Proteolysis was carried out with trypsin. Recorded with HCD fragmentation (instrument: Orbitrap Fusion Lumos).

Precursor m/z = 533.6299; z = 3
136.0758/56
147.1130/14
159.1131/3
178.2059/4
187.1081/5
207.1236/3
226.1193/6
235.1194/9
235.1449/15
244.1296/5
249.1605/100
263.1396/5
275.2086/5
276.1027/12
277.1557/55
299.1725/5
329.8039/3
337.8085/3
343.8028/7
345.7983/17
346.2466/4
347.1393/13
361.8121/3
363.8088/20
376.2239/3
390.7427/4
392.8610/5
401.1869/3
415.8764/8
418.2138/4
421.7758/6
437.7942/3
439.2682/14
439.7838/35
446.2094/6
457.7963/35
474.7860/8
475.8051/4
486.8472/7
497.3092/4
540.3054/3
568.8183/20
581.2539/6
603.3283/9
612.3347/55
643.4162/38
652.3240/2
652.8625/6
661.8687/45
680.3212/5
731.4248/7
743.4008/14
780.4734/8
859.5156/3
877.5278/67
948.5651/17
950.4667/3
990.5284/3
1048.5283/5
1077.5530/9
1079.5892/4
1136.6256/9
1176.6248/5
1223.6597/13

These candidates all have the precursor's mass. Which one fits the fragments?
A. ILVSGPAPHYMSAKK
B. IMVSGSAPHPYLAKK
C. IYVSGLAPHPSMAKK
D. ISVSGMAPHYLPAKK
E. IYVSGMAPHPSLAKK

The peptide is IYVSGMAPHPSLAKK (E). b and y ions matched in the spectrum: 4 for A, 4 for B, 13 for C, 4 for D and 19 for E.

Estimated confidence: 0.99
Explained peaks: 136.08 = Y immonium, 147.11 = y1, 159.11 = internal VS-28, 187.11 = internal VS, 207.12 = internal PH-28, 226.12 = internal VSG-18, 235.12 = internal PH, 235.14 = internal YV-28, 244.13 = internal VSG, 249.16 = a2, 263.14 = internal YV, 275.21 = y2, 276.10 = internal SGM, 277.16 = b2, 346.25 = y3, 347.14 = internal SGMA, 376.22 = b3, 390.74 = y7(2+), 439.27 = y8(2+), 474.79 = y9(2+), 497.31 = internal PSLAK, 540.31 = y10(2+), 568.82 = y11(2+), 603.33 = y12-18(2+), 612.33 = y12(2+), 643.42 = y6, 652.86 = y13-18(2+), 661.87 = y13(2+), 743.40 = y14(2+), 780.47 = y7, 859.52 = y8-18, 877.53 = y8, 948.57 = y9, 1136.63 = y11, 1223.66 = y12